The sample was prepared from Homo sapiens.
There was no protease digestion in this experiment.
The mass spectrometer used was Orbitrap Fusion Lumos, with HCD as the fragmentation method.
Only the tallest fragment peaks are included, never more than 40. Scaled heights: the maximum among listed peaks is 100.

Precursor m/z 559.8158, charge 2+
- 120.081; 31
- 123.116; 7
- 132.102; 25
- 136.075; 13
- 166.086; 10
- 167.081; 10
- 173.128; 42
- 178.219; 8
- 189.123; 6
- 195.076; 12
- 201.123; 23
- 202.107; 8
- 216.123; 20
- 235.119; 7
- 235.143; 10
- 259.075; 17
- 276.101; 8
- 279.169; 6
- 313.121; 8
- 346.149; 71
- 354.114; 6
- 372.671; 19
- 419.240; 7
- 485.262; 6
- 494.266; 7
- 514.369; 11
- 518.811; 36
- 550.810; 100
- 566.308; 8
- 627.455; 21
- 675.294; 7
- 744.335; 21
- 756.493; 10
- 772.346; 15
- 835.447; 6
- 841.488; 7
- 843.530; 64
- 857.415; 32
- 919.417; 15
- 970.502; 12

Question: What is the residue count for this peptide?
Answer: Number of residues: 9.

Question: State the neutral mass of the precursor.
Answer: The expression (m/z − 1.00728) × 2 evaluates to 1117.617 Da.

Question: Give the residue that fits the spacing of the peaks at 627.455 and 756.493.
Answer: The step is 129.038; glutamate (E) has residue mass 129.043 and matches it.

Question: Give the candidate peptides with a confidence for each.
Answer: QM(+15.99)SELRLLL
Conf.: secure, 99%

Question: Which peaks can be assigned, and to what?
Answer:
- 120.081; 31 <?>
- 123.116; 7 <?>
- 132.102; 25 <y(1)>
- 136.075; 13 <?>
- 166.086; 10 <?>
- 167.081; 10 <?>
- 173.128; 42 <?>
- 178.219; 8 <?>
- 189.123; 6 <?>
- 195.076; 12 <?>
- 201.123; 23 <?>
- 202.107; 8 <?>
- 216.123; 20 <?>
- 235.119; 7 <?>
- 235.143; 10 <?>
- 259.075; 17 <b(2)-NH3>
- 276.101; 8 <b(2)>
- 279.169; 6 <?>
- 313.121; 8 <?>
- 346.149; 71 <?>
- 354.114; 6 <?>
- 372.671; 19 <b(6)-NH3^2>
- 419.240; 7 <?>
- 485.262; 6 <b(8)-H2O^2>
- 494.266; 7 <b(8)^2>
- 514.369; 11 <y(4)>
- 518.811; 36 <?>
- 550.810; 100 <prec-H2O^2>
- 566.308; 8 <?>
- 627.455; 21 <y(5)>
- 675.294; 7 <?>
- 744.335; 21 <b(6)-NH3>
- 756.493; 10 <y(6)>
- 772.346; 15 <?>
- 835.447; 6 <?>
- 841.488; 7 <?>
- 843.530; 64 <y(7)>
- 857.415; 32 <b(7)-NH3>
- 919.417; 15 <?>
- 970.502; 12 <b(8)-NH3>

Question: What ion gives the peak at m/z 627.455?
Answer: m/z 627.455 is assigned as y(5), that is, the last 5 residues (LRLLL), charge 1+.